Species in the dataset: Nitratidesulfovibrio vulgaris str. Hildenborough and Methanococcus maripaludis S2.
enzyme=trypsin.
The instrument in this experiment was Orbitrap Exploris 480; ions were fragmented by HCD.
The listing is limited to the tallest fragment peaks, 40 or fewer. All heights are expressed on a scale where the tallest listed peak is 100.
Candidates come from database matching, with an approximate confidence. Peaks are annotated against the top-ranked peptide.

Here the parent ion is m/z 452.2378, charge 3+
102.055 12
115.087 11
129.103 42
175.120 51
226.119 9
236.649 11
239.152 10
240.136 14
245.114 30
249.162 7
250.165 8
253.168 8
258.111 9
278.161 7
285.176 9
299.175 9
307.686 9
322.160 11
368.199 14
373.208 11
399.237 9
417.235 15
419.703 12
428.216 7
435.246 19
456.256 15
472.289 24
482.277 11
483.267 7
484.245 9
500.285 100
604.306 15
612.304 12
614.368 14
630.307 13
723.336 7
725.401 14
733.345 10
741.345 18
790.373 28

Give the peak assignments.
{"y2": 245.11, "y3": 373.21, "y5": 630.31, "y7++": 428.22, "b3": 399.24, "b4": 500.29, "b5++": 299.18, "b6": 725.40, "y4-NH3": 484.25, "y5-H2O": 612.30, "y6-NH3": 741.35, "y7-NH3++": 419.70, "b2-NH3": 253.17, "b4-H2O": 482.28, "b4-NH3": 483.27, "a4": 472.29, "internal-PQ": 226.12, "internal-QE": 258.11, "imm. E": 102.06}

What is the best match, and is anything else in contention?
LRETPQEQKPE
Certainty: very high

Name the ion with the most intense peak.
mz=500.285; ion=b4; description=the first 4 residues (LRET), charge 1+

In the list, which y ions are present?
y2, y3, y5 and y7.

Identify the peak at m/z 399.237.
m/z 399.237 is labelled b3, which refers to the first 3 residues (LRE), charge 1+.

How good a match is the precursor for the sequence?
The m/z should be 452.2369 in theory, so the error is +2.0 ppm.